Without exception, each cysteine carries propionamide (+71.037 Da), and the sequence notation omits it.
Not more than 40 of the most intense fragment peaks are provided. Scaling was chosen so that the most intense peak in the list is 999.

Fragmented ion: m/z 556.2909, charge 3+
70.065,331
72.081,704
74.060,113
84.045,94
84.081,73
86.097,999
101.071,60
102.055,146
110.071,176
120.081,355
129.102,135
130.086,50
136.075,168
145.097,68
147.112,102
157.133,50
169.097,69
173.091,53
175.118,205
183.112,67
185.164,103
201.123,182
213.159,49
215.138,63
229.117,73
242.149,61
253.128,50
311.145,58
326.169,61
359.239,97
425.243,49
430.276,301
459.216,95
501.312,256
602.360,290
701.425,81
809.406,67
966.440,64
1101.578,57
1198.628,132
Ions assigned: 86.097 -> immonium L/I, 72.081 -> immonium V, 70.065 -> immonium P, 430.276 -> y4, 602.360 -> y6, 501.312 -> y5, 175.118 -> y1, 201.123 -> a2, 110.071 -> immonium H, 102.055 -> immonium E, 74.060 -> immonium T, 359.239 -> y3, 84.045 -> immonium E-H2O, 701.425 -> y7, 229.117 -> b2, 145.097 -> int TA-CO, 966.440 -> b8, 173.091 -> int TA
Matches:
  LDSHPCLEVTAAALR - 99%
Mods: only the fixed ones; Chemical formula: C71H119N21O23S; Order not fixed by the main ion series: L1-D2, S3-E8, A13-L14

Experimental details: The sample originates from Homo sapiens. Experimental condition: strain: SH-SY5Y; material: cell lysate tryptic digest (pooled, untreated cells); treatment: none (unconverted control digest); dose: none. enzyme=trypsin. Instrument = Q Exactive.